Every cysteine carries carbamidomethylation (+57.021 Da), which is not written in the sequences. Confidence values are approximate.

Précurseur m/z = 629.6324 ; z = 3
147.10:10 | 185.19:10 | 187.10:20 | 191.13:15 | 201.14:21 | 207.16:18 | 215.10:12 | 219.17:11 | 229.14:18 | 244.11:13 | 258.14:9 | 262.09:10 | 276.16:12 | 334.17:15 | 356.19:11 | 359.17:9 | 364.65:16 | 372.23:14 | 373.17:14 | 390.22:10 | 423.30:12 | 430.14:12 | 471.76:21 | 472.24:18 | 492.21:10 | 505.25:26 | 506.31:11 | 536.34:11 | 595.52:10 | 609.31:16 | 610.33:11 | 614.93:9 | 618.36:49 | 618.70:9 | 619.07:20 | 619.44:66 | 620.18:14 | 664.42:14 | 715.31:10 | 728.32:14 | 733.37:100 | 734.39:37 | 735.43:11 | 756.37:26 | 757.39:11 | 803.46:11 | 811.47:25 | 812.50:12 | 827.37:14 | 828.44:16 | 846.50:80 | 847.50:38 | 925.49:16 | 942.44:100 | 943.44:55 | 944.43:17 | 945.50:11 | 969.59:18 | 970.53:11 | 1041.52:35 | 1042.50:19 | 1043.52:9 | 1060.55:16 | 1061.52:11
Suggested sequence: VEHENFADVLDLDQDK
Probability correct: 0.99
Mods: none
Theoretical neutral mass: 1885.8694 Da
Precursor mass error: +3.2 ppm
Intensity explained: 58%
Source protein: Uncharacterized protein (Nmar_0373, A9A570)
Protein positions: 84-99
Taxon: Nitrosopumilus maritimus
Order taken from the database: V1-E2, H3-N5
Assignments: 147.10 y1 | 262.09 y2 | 390.22 y3 | 505.25 y4 | 618.36 y5 | 733.37 y6 | 846.50 y7 | 1060.55 y9 | 229.14 b2 | 609.31 b5 | 756.37 b6 | 827.37 b7 | 942.44 b8 | 471.76 b8++ | 1041.52 b9 | 372.23 y3-H2O | 373.17 y3-NH3 | 828.44 y7-H2O | 201.14 a2 | 506.31 y4 isotope | 734.39 y6 isotope | 757.39 b6 isotope | 847.50 y7 isotope | 943.44 b8 isotope | 1042.50 b9 isotope | 1061.52 y9 isotope

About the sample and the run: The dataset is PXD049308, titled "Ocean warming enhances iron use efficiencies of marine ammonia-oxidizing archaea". Sample organism: Nitrosopumilus maritimus SCM1. Recorded for this sample: strain: SCM1; material: whole cells; medium: trace metal clean medium with 1 mM ammonia. Proteins were cut into peptides with trypsin. Acquisition was done on Orbitrap Fusion. Fragment masses are of low resolution, good to about 0.5 m/z.